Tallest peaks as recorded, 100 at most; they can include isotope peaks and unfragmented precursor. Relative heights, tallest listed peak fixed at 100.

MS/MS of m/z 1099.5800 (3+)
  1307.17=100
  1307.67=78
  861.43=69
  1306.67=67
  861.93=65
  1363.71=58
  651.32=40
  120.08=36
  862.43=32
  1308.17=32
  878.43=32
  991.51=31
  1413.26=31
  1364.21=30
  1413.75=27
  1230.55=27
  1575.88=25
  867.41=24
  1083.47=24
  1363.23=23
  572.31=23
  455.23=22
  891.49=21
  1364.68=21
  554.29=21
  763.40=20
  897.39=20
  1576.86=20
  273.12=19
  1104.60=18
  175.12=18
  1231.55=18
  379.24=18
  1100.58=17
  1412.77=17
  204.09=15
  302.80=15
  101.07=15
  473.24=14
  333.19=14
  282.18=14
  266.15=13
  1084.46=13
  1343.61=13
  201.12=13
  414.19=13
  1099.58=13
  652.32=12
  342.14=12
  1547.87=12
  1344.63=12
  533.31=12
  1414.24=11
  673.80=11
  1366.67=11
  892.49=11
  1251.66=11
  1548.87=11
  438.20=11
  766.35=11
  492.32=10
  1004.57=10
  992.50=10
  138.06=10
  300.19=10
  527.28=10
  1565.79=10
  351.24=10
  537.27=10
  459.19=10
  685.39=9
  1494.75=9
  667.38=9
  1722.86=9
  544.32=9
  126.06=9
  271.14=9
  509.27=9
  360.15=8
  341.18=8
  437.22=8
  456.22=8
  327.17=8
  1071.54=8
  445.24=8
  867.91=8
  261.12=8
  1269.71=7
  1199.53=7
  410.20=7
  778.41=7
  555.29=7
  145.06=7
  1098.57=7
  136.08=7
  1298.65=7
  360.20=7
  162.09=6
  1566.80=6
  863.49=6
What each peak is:
175.12,y1
537.27,y4
651.32,y5
766.35,y6
897.39,y7
1083.47,y8
1230.55,y9
1343.61,y10
861.43,y14++
1306.67,y22++
1363.23,y23++
1412.77,y24++
1576.86,y27++
145.06,b2
273.12,b3
360.15,b4
473.24,b5
572.31,b6
685.39,b7
1575.88,b15
342.14,b4-H2O
455.23,b5-H2O
554.29,b6-H2O
667.38,b7-H2O
445.24,a5
1099.58,parent+++
201.12,internal-SL
266.15,internal-PPA
282.18,internal-PAI
300.19,internal-SLV
379.24,internal-LPPA
414.19,internal-PC[+57.0215]R
492.32,internal-PPAII
527.28,internal-LPC[+57.0215]R
101.07,imm(Q)
120.08,imm(F)
652.32,y5 iso1
861.93,y14++ iso1
862.43,y14++ iso2
1231.55,y9 iso1
1307.17,y22++ iso1
1307.67,y22++ iso2
1308.17,y22++ iso3
1413.26,y24++ iso1
Sequence: SGQSLVLPC[+57.0215]RPPIGLPPAIIFWMDNSFQR, probability 0.99
Precursor mass error: +5.6 ppm
Bonds covered: 15 of 28
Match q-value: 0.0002
Measured neutral mass: 3295.718 Da
Residues whose order the peaks leave open: S1-G2, P8-L15, P16-I19, S26-Q28
Apparently also in the isolation window: YPVPEESQEGTFVGNVAQDFLLDTESLSAR (3+), giving b2 261.12, y3 333.19, b3 360.20, y5 533.31, y7 763.40, y8 878.43, y9 991.51, y10 1104.60, y11 1251.66, y13 1494.75, y14 1565.79

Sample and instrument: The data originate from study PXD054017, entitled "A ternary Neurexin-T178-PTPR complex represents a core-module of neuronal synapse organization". Species listed for the study: Mus musculus and Rattus norvegicus. Cleaved with trypsin. Which fragmentation method? HCD.